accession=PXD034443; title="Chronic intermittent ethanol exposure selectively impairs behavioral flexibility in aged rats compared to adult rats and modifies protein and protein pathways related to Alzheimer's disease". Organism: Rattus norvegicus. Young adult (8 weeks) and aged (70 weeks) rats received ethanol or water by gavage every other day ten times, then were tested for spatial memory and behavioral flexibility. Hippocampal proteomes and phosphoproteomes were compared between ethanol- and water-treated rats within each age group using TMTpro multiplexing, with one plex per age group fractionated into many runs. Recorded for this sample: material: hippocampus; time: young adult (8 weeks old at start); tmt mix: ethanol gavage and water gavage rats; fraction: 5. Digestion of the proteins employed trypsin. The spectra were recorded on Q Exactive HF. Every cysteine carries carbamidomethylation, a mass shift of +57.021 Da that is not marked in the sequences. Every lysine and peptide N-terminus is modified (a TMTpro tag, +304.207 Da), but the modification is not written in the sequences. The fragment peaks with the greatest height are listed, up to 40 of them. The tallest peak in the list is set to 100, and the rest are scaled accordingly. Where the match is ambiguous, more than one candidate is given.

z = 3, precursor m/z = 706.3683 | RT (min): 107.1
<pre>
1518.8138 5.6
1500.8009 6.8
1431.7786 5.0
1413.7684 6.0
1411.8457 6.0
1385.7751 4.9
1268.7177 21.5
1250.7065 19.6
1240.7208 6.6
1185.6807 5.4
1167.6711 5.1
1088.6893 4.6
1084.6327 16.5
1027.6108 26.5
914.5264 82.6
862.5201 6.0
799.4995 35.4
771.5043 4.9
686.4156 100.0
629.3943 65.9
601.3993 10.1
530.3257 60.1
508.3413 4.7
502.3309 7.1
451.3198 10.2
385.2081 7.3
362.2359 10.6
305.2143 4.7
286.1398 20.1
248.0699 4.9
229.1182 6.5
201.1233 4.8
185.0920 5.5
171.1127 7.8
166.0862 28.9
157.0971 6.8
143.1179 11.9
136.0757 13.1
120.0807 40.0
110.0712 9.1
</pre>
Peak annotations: 120.0807 -> imm(F); 136.0757 -> imm(Y); 143.1179 -> int AV-CO; 157.0971 -> int VG; 166.0862 -> y1; 171.1127 -> int AV; 201.1233 -> int ID-CO; 229.1182 -> int ID; 248.0699 -> int SC; 286.1398 -> int GID; 305.2143 -> intact tag; 362.2359 -> b1; 385.2081 -> int VGID; 502.3309 -> a3; 530.3257 -> b3; 601.3993 -> a4; 629.3943 -> b4; 686.4156 -> b5; 771.5043 -> a6; 799.4995 -> b6; 914.5264 -> b7; 1027.6108 -> b8; 1084.6327 -> b9; 1167.6711 -> b10-H2O; 1185.6807 -> b10; 1268.7177 -> b11-H2O; 1431.7786 -> b12-H2O; 1518.8138 -> b13-H2O
Call: GPAVGIDLGTTYSCVGVF
Match confidence: confident
Alternatives: none
Mods: only the fixed ones; Elemental formula: C89[13C]7H150N20[15N]2O29S; Intensity explained: 87%; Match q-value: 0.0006; Precursor neutral mass: 2116.083 Da; Specificity: one end was not made by the enzyme